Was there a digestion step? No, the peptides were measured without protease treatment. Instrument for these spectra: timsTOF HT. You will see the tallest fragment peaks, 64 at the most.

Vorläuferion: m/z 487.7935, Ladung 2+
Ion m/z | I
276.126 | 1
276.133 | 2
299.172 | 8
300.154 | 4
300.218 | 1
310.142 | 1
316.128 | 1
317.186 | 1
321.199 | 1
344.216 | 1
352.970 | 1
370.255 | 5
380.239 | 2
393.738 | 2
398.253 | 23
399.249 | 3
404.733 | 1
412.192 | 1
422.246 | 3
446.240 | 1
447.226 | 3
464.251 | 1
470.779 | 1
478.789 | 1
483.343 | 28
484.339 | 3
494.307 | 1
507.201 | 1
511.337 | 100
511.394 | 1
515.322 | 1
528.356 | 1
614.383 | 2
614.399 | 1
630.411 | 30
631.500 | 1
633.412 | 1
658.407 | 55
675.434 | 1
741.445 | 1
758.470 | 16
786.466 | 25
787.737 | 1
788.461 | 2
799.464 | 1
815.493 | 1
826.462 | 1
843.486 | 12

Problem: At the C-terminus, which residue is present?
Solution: Residue: leucine or isoleucine (L/I).

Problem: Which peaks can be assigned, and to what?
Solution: b5 (511.337) | b6 (658.407) | a6 (630.411) | a5 (483.343) | b7 (786.466) | b4 (398.253) | a7 (758.470) | b8 (843.486) | y3-H2O (299.172) | a4 (370.255) | y3-NH3 (300.154) | y4-NH3 (447.226) | b8 2+ (422.246) | b4-H2O (380.239) | b7 2+ (393.738) | FQ internal (276.133) | a8 (815.493) | y4-H2O (446.240) | prec-H2O 2+ (478.789) | y4 (464.251) | y3 (317.186) | b8-NH3 (826.462) | b5-NH3 (494.307)

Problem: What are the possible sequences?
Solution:
1) RGIALFQGL [0.99]

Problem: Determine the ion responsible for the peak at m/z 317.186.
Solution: At m/z 317.186 the ion is y3, which denotes the last 3 residues (QGL), charge 1+.

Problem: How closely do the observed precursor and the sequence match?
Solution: Theory gives m/z 487.7927; the error is then +1.6 ppm.